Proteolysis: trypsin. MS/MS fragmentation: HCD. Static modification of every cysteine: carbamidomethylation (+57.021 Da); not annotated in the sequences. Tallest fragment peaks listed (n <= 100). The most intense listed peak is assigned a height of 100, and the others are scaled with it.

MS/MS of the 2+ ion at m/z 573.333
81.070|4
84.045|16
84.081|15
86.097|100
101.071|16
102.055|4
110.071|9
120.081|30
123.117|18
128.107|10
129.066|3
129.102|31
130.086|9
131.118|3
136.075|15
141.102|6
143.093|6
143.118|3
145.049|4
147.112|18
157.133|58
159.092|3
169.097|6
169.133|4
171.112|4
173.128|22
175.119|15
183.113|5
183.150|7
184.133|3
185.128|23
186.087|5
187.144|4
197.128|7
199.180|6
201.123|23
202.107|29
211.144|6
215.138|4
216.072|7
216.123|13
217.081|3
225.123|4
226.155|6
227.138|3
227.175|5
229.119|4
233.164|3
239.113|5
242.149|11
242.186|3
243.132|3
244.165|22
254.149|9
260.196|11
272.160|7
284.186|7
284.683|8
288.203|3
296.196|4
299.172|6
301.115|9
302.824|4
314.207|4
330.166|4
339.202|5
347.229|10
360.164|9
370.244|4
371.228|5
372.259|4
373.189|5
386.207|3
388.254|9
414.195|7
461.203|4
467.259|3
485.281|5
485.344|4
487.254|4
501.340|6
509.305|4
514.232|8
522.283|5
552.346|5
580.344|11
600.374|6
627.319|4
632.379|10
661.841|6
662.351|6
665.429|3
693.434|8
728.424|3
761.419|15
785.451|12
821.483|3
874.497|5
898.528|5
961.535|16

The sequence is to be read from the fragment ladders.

The 2+ precursor ion, m/z 573.333, has neutral mass 1144.651 Da.

Beginning at water plus a proton (19.018), read the y ions from the C-terminus:
y1 147.112: +128.094 = K
y2 260.196: +113.084 = L/I
y3 388.254: +128.058 = Q
y4 501.340: +113.086 = L/I
y5 632.379: +131.039 = M
y6 761.419: +129.040 = E
y7 874.497: +113.078 = L/I
y8 961.535: +87.038 = S
Delta mass, final y ion to intact peptide (MH+): 184.12 = possibly A + L/I (order not shown)

b ions: N-terminus first, starting mass one proton (1.007):
b2 185.128: +184.121 = possibly A + L/I (order not shown)
b3 272.160: +87.032 = S

These steps get as far as [184.121]SLEMLQLK, leaving the gaps open. I and L are not distinguished.

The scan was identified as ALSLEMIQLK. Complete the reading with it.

184.121 = AL (calculated 184.121)
Its calculated mass is 1144.653 Da, and the precursor gives 1144.651.

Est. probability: 0.99
Fragment matches: 86.097 is Imm-L/I; 157.133 is a2+; 129.102 is y1-H2O+; 185.128 is b2+; 244.165 is a3+; 147.112 is y1+; 961.535 is y8+; 84.045 is Imm-E-H2O; 101.071 is Imm-Q; 84.081 is Imm-K-NH3; 761.419 is y6+; 260.196 is y2+; 632.379 is y5+; 254.149 is b3-H2O+; 388.254 is y3+; 130.086 is y1-NH3+; 272.160 is b3+; 501.340 is y4+; 371.228 is y3-NH3+; 373.189 is int. MIQ; 874.497 is y7+; 627.319 is b6-H2O+; 314.207 is int. LSL; 102.055 is Imm-E; 296.196 is int. LSL-H2O; 461.203 is int. SLEM; 330.166 is int. SLE; 487.254 is int. LEMI; 370.244 is y3-H2O+; 242.186 is y2-H2O+
Probable co-eluting peptide: APLQGILQLGQDLKPK, 3+, precursor 573.68. Ions: 169.097 is b2+; 372.259 is y3+; 467.259 is b5+; 485.344 is y4+; 580.344 is b6+; 600.374 is y5+; 728.424 is y6+; 785.451 is y7+; 821.483 is b8+; 898.528 is y8+